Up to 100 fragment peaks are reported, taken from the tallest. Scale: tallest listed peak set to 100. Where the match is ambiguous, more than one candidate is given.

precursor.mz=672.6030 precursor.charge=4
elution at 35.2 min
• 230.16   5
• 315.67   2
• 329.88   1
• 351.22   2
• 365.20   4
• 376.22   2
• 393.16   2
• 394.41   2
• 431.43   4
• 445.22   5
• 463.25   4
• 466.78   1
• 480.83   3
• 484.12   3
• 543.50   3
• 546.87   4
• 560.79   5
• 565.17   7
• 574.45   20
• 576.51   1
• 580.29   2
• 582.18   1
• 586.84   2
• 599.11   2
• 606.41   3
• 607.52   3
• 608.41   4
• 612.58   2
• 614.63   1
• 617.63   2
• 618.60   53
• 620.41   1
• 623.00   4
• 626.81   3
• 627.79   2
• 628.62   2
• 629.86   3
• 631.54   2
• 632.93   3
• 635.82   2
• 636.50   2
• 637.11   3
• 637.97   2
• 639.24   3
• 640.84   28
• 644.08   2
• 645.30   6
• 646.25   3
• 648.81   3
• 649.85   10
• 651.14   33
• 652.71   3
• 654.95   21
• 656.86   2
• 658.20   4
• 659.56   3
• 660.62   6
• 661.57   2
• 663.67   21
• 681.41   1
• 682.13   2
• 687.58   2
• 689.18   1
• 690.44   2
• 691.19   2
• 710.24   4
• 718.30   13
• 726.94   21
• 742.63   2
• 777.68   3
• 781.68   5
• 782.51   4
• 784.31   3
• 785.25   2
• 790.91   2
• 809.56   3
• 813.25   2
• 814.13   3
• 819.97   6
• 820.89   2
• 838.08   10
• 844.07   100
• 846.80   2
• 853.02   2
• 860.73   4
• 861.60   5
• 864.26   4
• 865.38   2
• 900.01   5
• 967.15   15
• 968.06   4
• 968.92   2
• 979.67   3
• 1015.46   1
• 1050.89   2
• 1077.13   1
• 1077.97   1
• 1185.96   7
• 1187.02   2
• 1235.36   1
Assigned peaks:
ion	m/z
y1+	376.22
y2+	463.25
b9+++	574.45
b7++	618.60
y4+	710.24
y8-H2O++ or y8-NH3++	718.30
y8++	726.94
y11++	900.01
y6+	967.15
y6+ isotope	968.06
Candidate sequences:
#1 [+229.1629]-K[+229.1629]AAC[+57.0215]AC[+57.0215]DQK[+229.1629]PC[+57.0215]SC[+57.0215]SK[+229.1629] - high, 99%
Modified residues: a TMT 6/10/11-plex tag on the N-terminus, a TMT 6/10/11-plex tag on K1, carbamidomethylation on C4, carbamidomethylation on C6, a TMT 6/10/11-plex tag on K9, carbamidomethylation on C11, carbamidomethylation on C13 and a TMT 6/10/11-plex tag on K15
Chemical formula: C99[13C]16H195N27[15N]4O33S4
Monoisotopic mass: 2686.3835 Da
Precursor mass error: -0.2 ppm
Explained intensity: 24%
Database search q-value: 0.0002
Species: Homo sapiens
Observed mass: 2686.383 Da
Order not fixed by the main ion series: K1-C4, A5-D7, Q8-K9, P10-C11, S12-C13

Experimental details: The material is from Homo sapiens. Cleaved with trypsin. The instrument in this experiment was Orbitrap Fusion; ions were fragmented by CID. Expect fragment mass errors of up to 0.5 m/z.